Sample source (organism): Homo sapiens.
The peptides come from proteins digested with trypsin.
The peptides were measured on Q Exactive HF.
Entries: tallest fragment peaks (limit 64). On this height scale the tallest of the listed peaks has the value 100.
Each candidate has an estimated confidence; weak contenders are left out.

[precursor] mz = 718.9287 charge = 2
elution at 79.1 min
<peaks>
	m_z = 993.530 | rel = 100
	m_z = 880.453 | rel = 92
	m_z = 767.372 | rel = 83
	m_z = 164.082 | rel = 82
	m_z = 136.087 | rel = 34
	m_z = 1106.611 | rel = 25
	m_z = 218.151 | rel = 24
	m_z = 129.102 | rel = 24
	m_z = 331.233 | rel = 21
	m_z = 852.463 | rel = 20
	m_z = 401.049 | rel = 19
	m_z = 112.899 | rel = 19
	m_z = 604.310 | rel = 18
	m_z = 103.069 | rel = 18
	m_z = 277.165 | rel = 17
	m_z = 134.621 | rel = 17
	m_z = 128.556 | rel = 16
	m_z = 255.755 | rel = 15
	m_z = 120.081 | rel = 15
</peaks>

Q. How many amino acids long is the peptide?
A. 12 residues.

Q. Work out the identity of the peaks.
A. y_2 +AK 218.151 | y_3 +L 331.233 | b_1 +[Delta:H(2)C(2)]-H 164.082 | b_2 +L 277.165 | b_6 767.372 | b_7 +I 880.453 | b_8 +L 993.530 | b_9 +L 1106.611 | y_1-H2O 129.102 | a_1 136.087 | a_7 852.463 | imm F 120.081

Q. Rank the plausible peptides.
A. [Delta:H(2)C(2)]-HLDFLDILLLAK (fairly high, 85%)

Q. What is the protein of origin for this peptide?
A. Cytochrome P450 4A11 (CYP4A11, Q02928), residues 288 to 299 (not unique: other genes encoding it, 1).

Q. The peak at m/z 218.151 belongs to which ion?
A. m/z 218.151 represents y_2, namely the last 2 residues (AK), charge 1+.